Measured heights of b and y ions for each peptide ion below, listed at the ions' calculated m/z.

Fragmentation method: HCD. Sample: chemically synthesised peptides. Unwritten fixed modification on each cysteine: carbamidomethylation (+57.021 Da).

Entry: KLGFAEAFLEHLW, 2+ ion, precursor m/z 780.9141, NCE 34
205.097 23 y1
242.186 14 b2
299.208 6 b3
318.181 28 y2
359.200 1 b7++
432.734 1 b8++
446.276 7 b4
455.240 34 y3
517.313 7 b5
553.798 1 b10++
584.283 10 y4
622.327 100 b11++
646.356 7 b6
678.869 20 b12++
697.367 8 y5
717.393 10 b7
844.435 6 y6
864.461 17 b8
915.472 8 y7
977.545 18 b9
1044.515 5 y8
1106.588 79 b10
1115.552 26 y9
1243.647 9 b11
1262.620 3 y10
1319.642 15 y11
1432.726 4 y12

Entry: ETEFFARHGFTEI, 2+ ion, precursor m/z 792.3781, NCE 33
132.102 9 y1
231.098 78 b2
360.140 50 b3
507.209 10 b4
538.251 55 b9++
611.786 49 b10++
612.812 19 y10++
662.309 39 b11++
677.333 18 y11++
703.341 21 y6
726.831 56 b12++
727.857 14 y12++
859.442 40 y7
881.415 39 b7
930.479 79 y8
1018.474 22 b8
1075.496 29 b9
1077.548 100 y9
1222.564 20 b10
1224.616 71 y10
1353.659 29 y11

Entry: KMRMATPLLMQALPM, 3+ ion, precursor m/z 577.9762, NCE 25
150.058 1 y1
247.111 100 y2
360.195 1 y3
465.257 1 b8++
521.799 3 b9++
587.319 3 b10++
651.348 14 b11++
686.867 60 b12++
719.369 2 b6
743.409 65 b13++
929.506 1 b8
1042.590 2 b9
1173.630 2 b10